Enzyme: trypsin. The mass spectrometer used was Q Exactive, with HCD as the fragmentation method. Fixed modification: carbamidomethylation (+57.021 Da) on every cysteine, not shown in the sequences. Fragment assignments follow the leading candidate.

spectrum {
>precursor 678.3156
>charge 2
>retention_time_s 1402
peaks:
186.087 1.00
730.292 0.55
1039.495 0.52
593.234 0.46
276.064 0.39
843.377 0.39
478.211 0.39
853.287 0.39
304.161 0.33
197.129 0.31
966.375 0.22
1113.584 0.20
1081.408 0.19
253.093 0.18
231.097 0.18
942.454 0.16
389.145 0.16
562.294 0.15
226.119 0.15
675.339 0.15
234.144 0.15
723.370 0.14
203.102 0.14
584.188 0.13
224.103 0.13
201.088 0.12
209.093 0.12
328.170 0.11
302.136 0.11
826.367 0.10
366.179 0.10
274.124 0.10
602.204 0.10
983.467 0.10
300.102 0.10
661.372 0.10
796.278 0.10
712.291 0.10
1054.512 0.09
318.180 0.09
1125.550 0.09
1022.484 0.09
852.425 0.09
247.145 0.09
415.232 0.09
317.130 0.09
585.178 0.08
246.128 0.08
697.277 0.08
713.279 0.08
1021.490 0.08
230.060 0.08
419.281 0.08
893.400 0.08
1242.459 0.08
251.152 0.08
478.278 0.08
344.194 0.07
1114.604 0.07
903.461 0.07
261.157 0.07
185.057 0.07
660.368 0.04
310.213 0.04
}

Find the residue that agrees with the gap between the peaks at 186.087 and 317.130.
With a residue mass of 131.040, methionine (M) matches the gap of 131.043.

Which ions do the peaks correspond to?
186.087 (b2), 730.292 (y6), 1039.495 (y9), 593.234 (y5), 276.064 (internal DC), 843.377 (y7), 478.211 (y4), 197.129 (internal PV), 253.093 (internal HD), 942.454 (y8), 328.170 (internal MPV), 826.367 (y7-17), 366.179 (internal IHD), 300.102 (b3-17), 712.291 (y6-18), 318.180 (y3), 1022.484 (y9-17), 317.130 (b3), 713.279 (y6-17), 1021.490 (y9-18), 251.152 (internal IH), 261.157 (y2), 310.213 (internal PVI)

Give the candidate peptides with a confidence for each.
1) ANMPVIHDCGNK - 0.99

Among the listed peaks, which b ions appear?
b2 and b3.

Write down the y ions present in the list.
y2, y3, y4, y5, y6, y7, y8 and y9.

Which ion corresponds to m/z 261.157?
m/z 261.157 corresponds to y2, i.e. the last 2 residues (NK), charge 1+.